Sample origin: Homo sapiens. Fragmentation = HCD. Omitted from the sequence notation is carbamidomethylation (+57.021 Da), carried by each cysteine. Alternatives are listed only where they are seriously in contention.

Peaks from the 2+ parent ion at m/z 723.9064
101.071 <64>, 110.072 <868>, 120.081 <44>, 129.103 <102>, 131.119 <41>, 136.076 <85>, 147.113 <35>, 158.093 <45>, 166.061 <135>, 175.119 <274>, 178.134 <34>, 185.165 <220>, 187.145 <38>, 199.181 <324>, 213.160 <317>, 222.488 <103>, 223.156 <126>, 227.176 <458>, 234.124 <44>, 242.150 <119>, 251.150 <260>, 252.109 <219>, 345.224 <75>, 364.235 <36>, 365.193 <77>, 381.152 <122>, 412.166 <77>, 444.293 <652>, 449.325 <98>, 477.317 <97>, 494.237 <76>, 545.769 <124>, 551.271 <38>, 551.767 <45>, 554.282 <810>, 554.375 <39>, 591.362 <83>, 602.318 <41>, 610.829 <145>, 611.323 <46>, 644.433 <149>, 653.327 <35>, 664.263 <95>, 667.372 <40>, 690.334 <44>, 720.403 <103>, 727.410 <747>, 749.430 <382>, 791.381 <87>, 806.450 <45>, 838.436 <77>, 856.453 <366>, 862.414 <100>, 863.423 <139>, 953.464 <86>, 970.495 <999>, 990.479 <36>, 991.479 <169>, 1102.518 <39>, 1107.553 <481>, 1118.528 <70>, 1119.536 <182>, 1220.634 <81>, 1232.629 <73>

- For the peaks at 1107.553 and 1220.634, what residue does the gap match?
  Delta = 113.081; match: leucine or isoleucine (L/I) (residue mass 113.084).

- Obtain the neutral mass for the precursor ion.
  1445.798 Da. Working: subtract the proton mass 1.00728 from the m/z, then multiply by 2.

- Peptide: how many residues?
  Number of residues: 13.

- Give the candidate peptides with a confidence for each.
  LLIHNEPADVGLR
Conf.: confident

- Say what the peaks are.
  110.072 -> immonium H | 158.093 -> y1-NH3 | 175.119 -> y1 | 199.181 -> a2 | 223.156 -> int. IH-CO | 227.176 -> b2 | 251.150 -> int. IH | 252.109 -> int. HN | 345.224 -> y3 | 364.235 -> int. LIH | 365.193 -> int. IHN | 381.152 -> int. HNE | 444.293 -> y4 | 449.325 -> a4 | 477.317 -> b4 | 494.237 -> int. IHNE | 545.769 -> y10-NH3++ | 554.282 -> y10++ | 591.362 -> b5 | 610.829 -> y11++ | 667.372 -> y12++ | 720.403 -> b6 | 727.410 -> y7 | 838.436 -> y8-H2O | 856.453 -> y8 | 953.464 -> y9-NH3 | 970.495 -> y9 | 1107.553 -> y10 | 1220.634 -> y11

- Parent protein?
  Glucose-6-phosphate exchanger SLC37A4 (SLC37A4, O43826), residues 185 to 197.